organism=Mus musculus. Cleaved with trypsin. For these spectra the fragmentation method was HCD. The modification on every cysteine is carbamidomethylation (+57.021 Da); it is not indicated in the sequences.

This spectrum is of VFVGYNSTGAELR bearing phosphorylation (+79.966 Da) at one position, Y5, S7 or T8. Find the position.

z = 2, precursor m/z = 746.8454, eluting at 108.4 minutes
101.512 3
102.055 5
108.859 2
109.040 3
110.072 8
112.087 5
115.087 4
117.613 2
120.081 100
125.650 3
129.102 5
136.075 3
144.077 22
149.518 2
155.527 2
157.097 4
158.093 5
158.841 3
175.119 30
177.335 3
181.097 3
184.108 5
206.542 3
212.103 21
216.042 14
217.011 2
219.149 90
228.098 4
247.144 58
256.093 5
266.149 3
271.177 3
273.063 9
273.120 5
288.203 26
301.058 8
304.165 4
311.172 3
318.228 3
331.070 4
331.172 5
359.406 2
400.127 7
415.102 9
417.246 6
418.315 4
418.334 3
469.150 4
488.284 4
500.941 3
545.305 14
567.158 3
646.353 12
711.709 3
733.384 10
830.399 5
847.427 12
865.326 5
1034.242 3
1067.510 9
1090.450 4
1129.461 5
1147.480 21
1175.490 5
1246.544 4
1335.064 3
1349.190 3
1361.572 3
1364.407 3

Fits Y5, not S7: y7 at 733.384 and y8 at 847.427. y6 at 646.353, y7 at 733.384 and y8 at 847.427 can be explained by Y5 but not by T8. Site: Y5. Peptide: VFVGY(ph)NSTGAELR.

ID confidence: secure
What each peak is:
102.055 imm. E
112.087 imm. R-NH3
120.081 imm. F
129.102 VG-CO internal
136.075 imm. Y
157.097 VG internal
158.093 y1-NH3
175.119 y1
216.042 imm. Y(ph)
219.149 a2
247.144 b2
271.177 y2-NH3
273.063 GY(ph)-CO internal
288.203 y2
301.058 GY(ph) internal
304.165 FVG internal
400.127 VGY(ph) internal
415.102 GY(ph)N internal
417.246 y3
488.284 y4
545.305 y5
646.353 y6
733.384 y7
830.399 y8-NH3
847.427 y8
1090.450 y9
1129.461 y10-H2O
1147.480 y10
1246.544 y11